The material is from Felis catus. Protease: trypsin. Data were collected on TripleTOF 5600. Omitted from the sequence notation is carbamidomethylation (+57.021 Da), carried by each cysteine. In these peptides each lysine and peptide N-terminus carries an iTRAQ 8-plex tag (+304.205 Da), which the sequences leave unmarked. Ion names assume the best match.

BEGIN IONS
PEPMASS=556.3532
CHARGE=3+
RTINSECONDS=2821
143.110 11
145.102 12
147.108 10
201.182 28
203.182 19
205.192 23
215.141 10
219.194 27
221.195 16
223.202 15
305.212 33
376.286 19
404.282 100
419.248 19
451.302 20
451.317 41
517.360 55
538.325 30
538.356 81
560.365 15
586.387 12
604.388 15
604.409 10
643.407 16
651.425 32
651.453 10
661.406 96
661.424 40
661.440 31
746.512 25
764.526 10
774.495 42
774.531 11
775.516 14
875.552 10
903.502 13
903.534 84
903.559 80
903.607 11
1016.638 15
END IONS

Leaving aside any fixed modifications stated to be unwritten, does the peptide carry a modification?
No, none to report.

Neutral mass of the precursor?
Computed: 1666.038 Da. Method: (m/z − 1.00728) × 3.

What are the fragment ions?
y1+ 451.317
y2+ 538.356
y3+ 651.425
y4+ 764.526
b1+ 404.282
b2+ 517.360
b3+ 604.388
b4+ 661.424
b5+ 774.495
b6+ 903.534
b7+ 1016.638
y4-H2O+ 746.512
y5-H2O+ 875.552
b3-H2O+ 586.387
b4-H2O+ 643.407
a1+ 376.286
whole tag 305.212

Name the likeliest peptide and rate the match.
VLSGLEILSK 99%

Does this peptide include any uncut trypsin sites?
The peptide contains none.